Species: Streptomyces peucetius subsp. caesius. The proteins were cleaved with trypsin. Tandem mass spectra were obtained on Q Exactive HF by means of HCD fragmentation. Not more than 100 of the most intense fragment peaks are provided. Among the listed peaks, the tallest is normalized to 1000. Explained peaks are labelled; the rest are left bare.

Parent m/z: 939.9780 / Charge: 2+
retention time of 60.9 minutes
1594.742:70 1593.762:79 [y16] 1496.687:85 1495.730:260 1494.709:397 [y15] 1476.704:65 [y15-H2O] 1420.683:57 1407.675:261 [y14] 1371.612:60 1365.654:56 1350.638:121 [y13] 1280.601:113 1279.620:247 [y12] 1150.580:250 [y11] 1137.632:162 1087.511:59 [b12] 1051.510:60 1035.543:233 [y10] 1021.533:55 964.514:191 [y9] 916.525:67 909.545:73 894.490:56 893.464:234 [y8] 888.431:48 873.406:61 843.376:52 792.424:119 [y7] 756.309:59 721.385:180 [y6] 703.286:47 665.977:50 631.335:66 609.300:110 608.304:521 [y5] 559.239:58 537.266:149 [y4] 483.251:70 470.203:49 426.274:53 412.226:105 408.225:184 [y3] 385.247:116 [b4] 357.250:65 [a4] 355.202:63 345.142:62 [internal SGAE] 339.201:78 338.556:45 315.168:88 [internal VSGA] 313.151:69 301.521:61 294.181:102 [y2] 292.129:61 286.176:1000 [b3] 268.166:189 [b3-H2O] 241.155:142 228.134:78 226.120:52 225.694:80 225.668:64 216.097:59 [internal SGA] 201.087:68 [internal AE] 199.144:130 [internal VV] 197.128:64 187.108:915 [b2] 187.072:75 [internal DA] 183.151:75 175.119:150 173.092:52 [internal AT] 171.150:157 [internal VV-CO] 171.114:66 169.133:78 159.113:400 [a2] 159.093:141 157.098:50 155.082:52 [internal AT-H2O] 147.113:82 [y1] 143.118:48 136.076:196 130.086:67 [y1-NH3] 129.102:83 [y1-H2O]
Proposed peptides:
- SVVVSGAEDAATAIAENFK, 0.99
Modified residues: none
Monoisotopic mass: 1877.9371 Da
Mass error: +2.3 ppm
Backbone bonds with an ion: 17 of 18
Neutral mass: 1877.941 Da
Residues whose order the peaks leave open: S1-V2